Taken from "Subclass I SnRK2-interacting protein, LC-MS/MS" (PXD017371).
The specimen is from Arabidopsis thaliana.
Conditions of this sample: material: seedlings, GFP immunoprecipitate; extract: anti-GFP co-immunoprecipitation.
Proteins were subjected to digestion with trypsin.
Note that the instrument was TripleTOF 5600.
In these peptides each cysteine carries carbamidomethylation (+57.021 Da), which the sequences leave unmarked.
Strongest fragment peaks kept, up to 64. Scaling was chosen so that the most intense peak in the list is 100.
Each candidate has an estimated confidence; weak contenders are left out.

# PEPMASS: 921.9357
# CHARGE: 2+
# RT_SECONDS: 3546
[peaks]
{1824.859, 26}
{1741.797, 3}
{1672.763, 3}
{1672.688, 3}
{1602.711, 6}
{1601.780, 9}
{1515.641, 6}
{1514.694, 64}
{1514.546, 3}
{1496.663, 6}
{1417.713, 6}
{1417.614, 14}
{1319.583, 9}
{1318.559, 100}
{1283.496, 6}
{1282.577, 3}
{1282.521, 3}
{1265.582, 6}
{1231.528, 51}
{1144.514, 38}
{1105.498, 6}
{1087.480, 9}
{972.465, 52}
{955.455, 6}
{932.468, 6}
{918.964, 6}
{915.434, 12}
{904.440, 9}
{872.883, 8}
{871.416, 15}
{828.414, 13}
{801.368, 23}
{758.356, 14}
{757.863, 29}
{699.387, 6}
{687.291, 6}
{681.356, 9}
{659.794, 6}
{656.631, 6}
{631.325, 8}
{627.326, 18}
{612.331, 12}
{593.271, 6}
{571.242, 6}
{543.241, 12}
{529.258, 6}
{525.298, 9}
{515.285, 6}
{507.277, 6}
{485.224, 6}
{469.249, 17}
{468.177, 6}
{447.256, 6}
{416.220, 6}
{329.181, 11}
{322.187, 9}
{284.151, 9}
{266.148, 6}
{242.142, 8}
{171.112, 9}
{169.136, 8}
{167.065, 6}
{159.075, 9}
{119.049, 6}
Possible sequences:
  GLASPVSSGDGSSNGTFFR | high
Modified residues: none; Calculated mass: 1841.8544 Da; Error: +1.3 ppm; Matched intensity: 64%; Bond coverage: 14 of 18; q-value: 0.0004
Fragment assignments:
m/z 322.187: y2
m/z 469.249: y3
m/z 627.326: y5
m/z 828.414: y7
m/z 915.434: y8
m/z 972.465: y9
m/z 1087.480: y10
m/z 1144.514: y11
m/z 1231.528: y12
m/z 1318.559: y13
m/z 659.794: y13 2+
m/z 1417.614: y14
m/z 1514.694: y15
m/z 801.368: y16 2+
m/z 1672.763: y17
m/z 171.112: b2
m/z 329.181: b4
m/z 525.298: b6
m/z 612.331: b7
m/z 871.416: b10
m/z 1496.663: y15-H2O
m/z 681.356: b8-H2O
m/z 159.075: int. AS
m/z 543.241: int. PVSSGD